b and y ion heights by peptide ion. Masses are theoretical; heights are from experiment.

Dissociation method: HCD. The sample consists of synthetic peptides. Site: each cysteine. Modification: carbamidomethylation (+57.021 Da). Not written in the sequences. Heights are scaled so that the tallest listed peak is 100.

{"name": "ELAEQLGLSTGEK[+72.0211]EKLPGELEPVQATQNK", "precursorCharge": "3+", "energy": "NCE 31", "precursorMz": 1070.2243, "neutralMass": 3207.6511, "peaks": [[147.113,27,"y1"],[195.111,8,"y3 2+"],[243.134,85,"b2"],[261.156,6,"y2"],[314.171,31,"b3"],[443.214,35,"b4"],[490.262,5,"y4"],[561.299,34,"y5"],[571.272,24,"b5"],[657.338,1,"y12 2+"],[684.356,24,"b6"],[689.358,37,"y6"],[705.865,50,"y13 2+"],[741.378,19,"b7"],[762.407,13,"y14 2+"],[779.386,3,"b14 2+"],[788.426,2,"y7"],[854.462,40,"b8"],[885.479,71,"y8"],[890.976,11,"y16 2+"],[899.975,2,"b16 2+"],[977.012,5,"b18 2+"],[991.034,10,"y17 2+"],[1014.521,16,"y9"],[1041.534,18,"b19 2+"],[1055.555,9,"y18 2+"],[1084.066,3,"y19 2+"],[1098.076,5,"b20 2+"],[1099.563,4,"b11"],[1127.605,6,"y10"],[1134.589,52,"y20 2+"],[1178.106,35,"y21 2+"],[1234.648,24,"y22 2+"],[1263.158,100,"y23 2+"],[1313.670,2,"y12"],[1319.700,45,"y24 2+"],[1324.687,4,"b24 2+"],[1383.730,12,"y25 2+"],[1410.722,75,"y13"],[1410.729,75,"b26 2+"],[1448.251,9,"y26 2+"],[1483.770,15,"y27 2+"],[1651.901,2,"y15"],[1685.859,4,"b15"],[1798.943,10,"b16"],[1895.996,3,"b17"]]}

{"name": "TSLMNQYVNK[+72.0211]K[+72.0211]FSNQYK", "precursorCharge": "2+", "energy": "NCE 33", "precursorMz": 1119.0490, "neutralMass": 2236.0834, "peaks": [[147.113,16,"y1"],[189.087,22,"b2"],[302.171,45,"b3"],[310.176,35,"y2"],[433.212,7,"b4"],[438.235,14,"y3"],[547.254,16,"b5"],[552.278,33,"y4"],[639.310,85,"y5"],[675.313,10,"b6"],[786.378,100,"y6"],[838.376,9,"b7"],[986.494,79,"y7"],[1186.610,39,"y8"],[1251.604,8,"b10"],[1300.653,83,"y9"],[1399.722,55,"y10"],[1562.785,47,"y11"],[1804.886,15,"y13"]]}

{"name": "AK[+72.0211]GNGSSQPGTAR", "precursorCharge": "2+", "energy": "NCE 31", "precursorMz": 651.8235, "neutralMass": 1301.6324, "peaks": [[175.119,22,"y1"],[246.156,11,"y2"],[272.160,84,"b2"],[294.143,1,"b6 2+"],[315.172,1,"y6 2+"],[329.182,25,"b3"],[347.204,3,"y3"],[402.204,2,"y8 2+"],[404.225,5,"y4"],[430.715,1,"y9 2+"],[501.278,100,"y5"],[564.768,1,"b12 2+"],[616.305,4,"y12 2+"],[629.337,11,"y6"],[716.369,22,"y7"],[803.401,17,"y8"],[860.422,47,"y9"],[1031.486,2,"y11"],[1057.491,1,"b11"]]}

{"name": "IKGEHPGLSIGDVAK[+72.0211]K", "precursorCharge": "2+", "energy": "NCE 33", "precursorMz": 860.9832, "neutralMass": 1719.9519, "peaks": [[147.113,19,"y1"],[242.186,4,"b2"],[347.229,51,"y2"],[418.266,23,"y3"],[428.250,6,"b4"],[517.334,23,"y4"],[565.309,75,"b5"],[578.832,5,"y11 2+"],[602.820,14,"b12 2+"],[632.361,5,"y5"],[647.362,7,"y12 2+"],[662.362,6,"b6"],[687.872,4,"b14 2+"],[689.383,16,"y6"],[740.394,29,"y14 2+"],[787.930,13,"b15 2+"],[802.467,4,"y7"],[804.441,14,"y15 2+"],[832.468,9,"b8"],[889.499,12,"y8"],[919.500,7,"b9"],[1002.583,5,"y9"],[1032.584,4,"b10"],[1059.604,13,"y10"],[1089.605,4,"b11"],[1156.657,100,"y11"],[1204.632,32,"b12"],[1293.716,8,"y12"],[1303.700,16,"b13"],[1374.738,38,"b14"],[1479.780,8,"y14"],[1574.854,9,"b15"]]}

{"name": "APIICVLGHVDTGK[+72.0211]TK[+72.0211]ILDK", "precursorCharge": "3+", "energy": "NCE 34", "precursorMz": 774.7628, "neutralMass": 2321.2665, "peaks": [[147.113,32,"y1"],[169.097,100,"b2"],[262.140,40,"y2"],[282.181,68,"b3"],[375.224,44,"y3"],[395.265,17,"b4"],[488.308,25,"y4"],[688.424,18,"y5"],[749.909,17,"y12 2+"],[778.420,21,"y13 2+"],[789.472,26,"y6"],[824.470,2,"b8"],[834.962,17,"y14 2+"],[884.496,12,"y15 2+"],[989.588,11,"y7"],[1046.609,22,"y8"],[1147.657,29,"y9"],[1262.684,52,"y10"],[1361.752,31,"y11"],[1498.811,12,"y12"],[1555.833,27,"y13"],[1668.917,11,"y14"]]}

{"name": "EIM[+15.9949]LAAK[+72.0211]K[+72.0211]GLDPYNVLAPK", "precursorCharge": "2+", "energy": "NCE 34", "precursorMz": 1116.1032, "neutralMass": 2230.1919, "peaks": [[147.113,27,"y1"],[243.134,13,"b2"],[244.166,100,"y2"],[315.203,37,"y3"],[390.169,56,"b3"],[428.287,26,"y4"],[503.253,17,"b4"],[527.355,7,"y5"],[574.291,20,"b5"],[641.398,11,"y6"],[645.328,12,"b6"],[845.444,8,"b7"],[901.514,54,"y8"],[1016.541,12,"y9"],[1186.647,25,"y11"],[1386.763,15,"y12"],[1586.879,6,"y13"]]}

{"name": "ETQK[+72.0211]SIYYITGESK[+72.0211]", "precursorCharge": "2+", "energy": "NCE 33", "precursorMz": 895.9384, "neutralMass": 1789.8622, "peaks": [[219.134,3,"y1"],[231.098,10,"b2"],[359.156,10,"b3"],[435.209,12,"y3"],[435.216,12,"y7 2+"],[492.230,46,"y4"],[559.272,11,"b4"],[593.278,100,"y5"],[706.362,44,"y6"],[869.425,59,"y7"],[1032.488,87,"y8"],[1145.573,40,"y9"],[1232.604,76,"y10"],[1432.721,25,"y11"]]}

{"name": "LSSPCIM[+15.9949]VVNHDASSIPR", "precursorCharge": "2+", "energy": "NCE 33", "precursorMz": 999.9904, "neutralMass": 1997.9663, "peaks": [[175.119,31,"y1"],[201.123,11,"b2"],[272.172,39,"y2"],[385.256,11,"y3"],[472.288,12,"y4"],[559.320,13,"y5"],[630.357,57,"y6"],[745.384,30,"y7"],[882.443,40,"y8"],[996.486,92,"y9"],[1095.554,100,"y10"],[1194.623,61,"y11"],[1341.658,21,"y12"],[1454.742,10,"y13"]]}

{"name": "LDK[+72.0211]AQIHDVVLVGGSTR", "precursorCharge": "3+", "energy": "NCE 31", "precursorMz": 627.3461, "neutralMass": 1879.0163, "peaks": [[175.119,12,"y1"],[229.118,21,"b2"],[276.167,2,"y2"],[288.659,6,"y6 2+"],[345.201,3,"y7 2+"],[363.199,2,"y3"],[394.735,1,"y8 2+"],[420.220,15,"y4"],[429.234,2,"b3"],[477.242,100,"y5"],[500.271,1,"b4"],[576.310,75,"y6"],[689.394,58,"y7"],[690.883,1,"y13 2+"],[741.414,11,"b6"],[759.420,1,"b14 2+"],[788.462,22,"y8"],[826.460,1,"y15 2+"],[878.473,1,"b7"],[993.500,1,"b8"]]}

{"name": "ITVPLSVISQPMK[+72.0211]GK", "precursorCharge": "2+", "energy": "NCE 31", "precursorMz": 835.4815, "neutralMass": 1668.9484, "peaks": [[147.113,75,"y1"],[204.134,14,"y2"],[215.139,39,"b2"],[314.207,14,"b3"],[404.250,19,"y3"],[535.291,8,"y4"],[573.813,5,"y10 2+"],[611.376,1,"b6"],[632.344,100,"y5"],[678.881,25,"y12 2+"],[728.416,8,"y13 2+"],[760.402,2,"y6"],[847.434,59,"y7"],[960.518,71,"y8"],[1059.587,33,"y9"],[1146.619,53,"y10"],[1259.703,17,"y11"],[1356.755,51,"y12"],[1455.824,8,"y13"]]}

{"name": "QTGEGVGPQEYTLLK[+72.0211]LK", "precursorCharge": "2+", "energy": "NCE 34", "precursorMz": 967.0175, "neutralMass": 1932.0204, "peaks": [[147.113,22,"y1"],[230.114,27,"b2"],[260.197,30,"y2"],[287.135,9,"b3"],[416.178,9,"b4"],[460.313,64,"y3"],[473.199,9,"b5"],[572.267,9,"b6"],[573.397,36,"y4"],[652.877,14,"y10 2+"],[681.387,5,"y11 2+"],[686.481,27,"y5"],[787.529,27,"y6"],[950.592,36,"y7"],[1079.635,24,"y8"],[1207.693,8,"y9"],[1304.746,45,"y10"],[1361.767,100,"y11"],[1460.836,7,"y12"],[1473.722,9,"b14"],[1517.857,14,"y13"]]}